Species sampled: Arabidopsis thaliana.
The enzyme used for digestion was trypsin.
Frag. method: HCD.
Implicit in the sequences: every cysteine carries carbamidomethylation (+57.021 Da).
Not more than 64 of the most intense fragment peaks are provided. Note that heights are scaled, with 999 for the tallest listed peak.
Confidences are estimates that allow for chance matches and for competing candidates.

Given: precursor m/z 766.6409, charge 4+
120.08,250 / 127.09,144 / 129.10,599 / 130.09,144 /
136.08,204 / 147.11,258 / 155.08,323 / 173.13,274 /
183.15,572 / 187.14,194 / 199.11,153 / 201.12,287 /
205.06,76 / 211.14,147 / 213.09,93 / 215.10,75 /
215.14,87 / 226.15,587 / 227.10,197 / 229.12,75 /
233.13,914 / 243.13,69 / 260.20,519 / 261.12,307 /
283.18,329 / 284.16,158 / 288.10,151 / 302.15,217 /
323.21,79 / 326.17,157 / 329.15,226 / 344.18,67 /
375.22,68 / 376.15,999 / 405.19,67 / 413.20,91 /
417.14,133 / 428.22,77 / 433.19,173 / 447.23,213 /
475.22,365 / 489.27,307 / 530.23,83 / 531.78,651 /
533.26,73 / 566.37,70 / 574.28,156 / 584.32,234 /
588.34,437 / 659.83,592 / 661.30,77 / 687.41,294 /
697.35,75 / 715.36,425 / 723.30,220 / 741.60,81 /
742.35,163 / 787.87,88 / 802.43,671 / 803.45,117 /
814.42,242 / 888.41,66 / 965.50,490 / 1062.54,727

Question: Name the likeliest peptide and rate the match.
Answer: GPKPGFMVEGM[Oxidation]TLETVTPIPYDVVNDLK, probability 0.99

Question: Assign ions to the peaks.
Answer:
120.08,F immonium
127.09,a2
129.10,y1-18
130.09,y1-17
136.08,Y immonium
147.11,y1
155.08,b2
173.13,internal TV-28
183.15,internal PI-28
187.14,internal TL-28
199.11,internal TP
201.12,internal TV
205.06,internal GM[Oxidation]
211.14,internal PI
215.10,internal DV
215.14,internal TL
226.15,internal PK
229.12,internal VE
233.13,internal PY-28
243.13,internal LE
260.20,y2
261.12,internal PY
283.18,b3
302.15,internal PGF
323.21,internal PKP
326.17,internal TLE-18
329.15,internal VND
344.18,internal TLE
375.22,y3
376.15,internal PYD
428.22,internal DVVN
433.19,internal PGFM
475.22,internal PYDV
489.27,y4
531.78,y9^2
584.32,b6
588.34,y5
661.30,internal PGFMVE
687.41,y6
697.35,b7-18
715.36,b7
787.87,b15-17^2
802.43,y7
814.42,b8
965.50,y8
1062.54,y9